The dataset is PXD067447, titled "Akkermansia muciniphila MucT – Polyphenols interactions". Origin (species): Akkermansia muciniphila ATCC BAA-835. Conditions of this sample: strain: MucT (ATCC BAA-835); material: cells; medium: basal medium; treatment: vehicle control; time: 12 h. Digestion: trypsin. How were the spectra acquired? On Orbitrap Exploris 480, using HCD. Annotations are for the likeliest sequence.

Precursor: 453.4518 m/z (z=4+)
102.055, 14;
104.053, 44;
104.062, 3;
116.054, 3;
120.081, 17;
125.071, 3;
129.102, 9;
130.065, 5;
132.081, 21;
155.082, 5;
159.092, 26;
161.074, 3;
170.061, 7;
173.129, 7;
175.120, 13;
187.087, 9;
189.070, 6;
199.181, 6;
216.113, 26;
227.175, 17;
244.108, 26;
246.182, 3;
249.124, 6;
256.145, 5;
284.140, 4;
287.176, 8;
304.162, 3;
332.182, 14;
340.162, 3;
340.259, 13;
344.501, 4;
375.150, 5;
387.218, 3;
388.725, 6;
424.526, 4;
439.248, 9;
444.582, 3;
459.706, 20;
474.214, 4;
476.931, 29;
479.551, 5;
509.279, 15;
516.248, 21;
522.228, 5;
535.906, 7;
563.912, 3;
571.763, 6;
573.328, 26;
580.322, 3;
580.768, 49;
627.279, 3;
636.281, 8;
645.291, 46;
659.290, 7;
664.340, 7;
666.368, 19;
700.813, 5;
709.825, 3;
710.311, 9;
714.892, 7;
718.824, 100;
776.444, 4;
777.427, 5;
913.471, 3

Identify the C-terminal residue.
Arginine (R)

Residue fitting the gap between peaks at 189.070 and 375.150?
Gap of 186.080 observed, consistent with residue mass 186.079 for tryptophan (W).

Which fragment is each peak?
y(1) +R = 175.120 | y(2) +E = 304.162 | y(4) +SM = 522.228 | y(5) +H = 659.290 | y(7) 2+ +CR = 459.706 | y(8) 2+ +I = 516.248 | y(8) 3+ = 344.501 | y(9) 2+ +E = 580.768 | y(11) 2+ +FE = 718.824 | y(11) 3+ = 479.551 | b(2) +MG = 189.070 | b(3) +W = 375.150 | b(10) 2+ = 645.291 | y(9)-H2O 2+ = 571.763 | y(11)-H2O 2+ = 709.825 | y(11)-NH3 2+ = 710.311 | b(10)-H2O 2+ = 636.281 | a(2) = 161.074 | internal GW-CO = 216.113 | internal GW = 244.108 | E immonium = 102.055 | M immonium = 104.053 | F immonium = 120.081 | W immonium = 159.092

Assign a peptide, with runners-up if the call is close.
MGWFEEICRHSMER
Reliability: 99%

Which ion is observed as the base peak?
m/z 718.824: y(11) 2+, the last 11 residues (FEEICRHSMER), charge 2+.

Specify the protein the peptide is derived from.
3'-5' exonuclease (Amuc_0573, B2UPD3), residues 171 to 184.

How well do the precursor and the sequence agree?
The error is +1.8 ppm relative to the theoretical m/z of 453.4510.

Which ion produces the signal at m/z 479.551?
The ion at m/z 479.551 is y(11) 3+, corresponding to the last 11 residues (FEEICRHSMER), charge 3+.